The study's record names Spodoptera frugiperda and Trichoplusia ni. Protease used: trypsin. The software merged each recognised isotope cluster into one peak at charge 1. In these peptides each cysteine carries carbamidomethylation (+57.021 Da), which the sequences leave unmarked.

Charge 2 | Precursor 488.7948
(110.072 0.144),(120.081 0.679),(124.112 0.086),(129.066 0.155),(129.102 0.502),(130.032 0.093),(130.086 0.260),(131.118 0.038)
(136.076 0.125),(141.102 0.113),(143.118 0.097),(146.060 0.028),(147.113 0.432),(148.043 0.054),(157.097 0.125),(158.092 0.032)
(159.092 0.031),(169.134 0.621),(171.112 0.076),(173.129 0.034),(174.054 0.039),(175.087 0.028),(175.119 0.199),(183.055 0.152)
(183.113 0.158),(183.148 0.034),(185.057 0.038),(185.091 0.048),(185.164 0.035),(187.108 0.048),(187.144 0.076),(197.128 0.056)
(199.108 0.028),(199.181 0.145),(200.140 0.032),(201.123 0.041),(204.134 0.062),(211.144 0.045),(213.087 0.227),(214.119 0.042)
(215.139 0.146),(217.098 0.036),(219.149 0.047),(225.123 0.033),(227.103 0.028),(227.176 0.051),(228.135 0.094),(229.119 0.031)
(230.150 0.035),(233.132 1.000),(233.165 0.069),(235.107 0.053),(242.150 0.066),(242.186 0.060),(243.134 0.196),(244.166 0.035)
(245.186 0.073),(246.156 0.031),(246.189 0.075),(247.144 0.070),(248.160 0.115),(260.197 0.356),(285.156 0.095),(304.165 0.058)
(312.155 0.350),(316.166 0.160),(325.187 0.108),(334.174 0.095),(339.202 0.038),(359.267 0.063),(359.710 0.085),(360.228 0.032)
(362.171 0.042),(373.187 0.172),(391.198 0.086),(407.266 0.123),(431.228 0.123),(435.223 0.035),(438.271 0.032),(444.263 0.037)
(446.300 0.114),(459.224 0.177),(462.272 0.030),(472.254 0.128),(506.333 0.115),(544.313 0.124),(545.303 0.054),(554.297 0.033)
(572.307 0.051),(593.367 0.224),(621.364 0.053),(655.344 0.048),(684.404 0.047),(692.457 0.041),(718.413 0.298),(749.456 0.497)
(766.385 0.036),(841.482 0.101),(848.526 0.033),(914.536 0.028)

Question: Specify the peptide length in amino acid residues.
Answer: The peptide is 10 residues long.

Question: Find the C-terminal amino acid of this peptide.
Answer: Lysine, symbol K.

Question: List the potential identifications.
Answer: GAVGVFSVLK
ID confidence: high

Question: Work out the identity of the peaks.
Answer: 120.081 (immonium F), 129.066 (b2), 129.102 (y1-H2O), 130.086 (y1-NH3), 147.113 (y1), 200.140 (a3), 228.135 (b3), 242.186 (y2-H2O), 260.197 (y2), 285.156 (b4), 304.165 (internal GVF), 316.166 (internal VFS-H2O), 334.174 (internal VFS), 359.267 (y3), 391.198 (internal GVFS), 446.300 (y4), 593.367 (y5), 749.456 (y7), 848.526 (y8)

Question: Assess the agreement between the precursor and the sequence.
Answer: The m/z should be 488.7949 in theory, so the error is -0.3 ppm.

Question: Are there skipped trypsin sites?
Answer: No missed cleavages.

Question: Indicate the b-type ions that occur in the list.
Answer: b2, b3 and b4.